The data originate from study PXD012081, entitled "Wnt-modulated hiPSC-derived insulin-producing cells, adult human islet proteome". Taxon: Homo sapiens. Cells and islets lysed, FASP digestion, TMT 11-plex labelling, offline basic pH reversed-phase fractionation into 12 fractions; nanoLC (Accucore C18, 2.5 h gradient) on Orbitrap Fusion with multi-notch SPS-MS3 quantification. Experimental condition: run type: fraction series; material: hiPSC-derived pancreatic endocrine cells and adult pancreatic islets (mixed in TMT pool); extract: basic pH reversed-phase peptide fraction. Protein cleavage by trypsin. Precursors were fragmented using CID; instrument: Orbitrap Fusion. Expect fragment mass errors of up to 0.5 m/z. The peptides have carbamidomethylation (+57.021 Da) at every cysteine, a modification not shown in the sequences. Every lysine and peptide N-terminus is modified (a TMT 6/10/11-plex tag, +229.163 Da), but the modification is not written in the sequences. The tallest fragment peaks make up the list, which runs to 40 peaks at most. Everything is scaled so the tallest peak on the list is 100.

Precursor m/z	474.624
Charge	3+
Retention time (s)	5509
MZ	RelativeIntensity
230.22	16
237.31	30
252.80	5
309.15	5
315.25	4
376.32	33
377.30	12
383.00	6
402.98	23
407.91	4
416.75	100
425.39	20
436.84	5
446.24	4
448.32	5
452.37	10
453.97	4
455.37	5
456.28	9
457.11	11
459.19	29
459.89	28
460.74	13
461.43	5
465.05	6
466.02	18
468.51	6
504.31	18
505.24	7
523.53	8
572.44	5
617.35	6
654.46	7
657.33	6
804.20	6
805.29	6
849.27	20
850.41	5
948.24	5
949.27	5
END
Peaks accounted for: 376.32 is y(1)+ +K, 504.31 is y(2)+ +Q, 252.80 is y(2)++, 617.35 is y(3)+ +I, 309.15 is y(3)++, 383.00 is y(4)++ +F, 657.33 is b(4)+, 402.98 is b(5)++ +F, 459.19 is b(6)++ +I, 505.24 is y(2)+ 13C
Leading candidate: DAQIFIQK selected as M+1
ID confidence: uncertain
Alternative assignments: none
Measured neutral mass: 1420.850 Da (M+1 peak)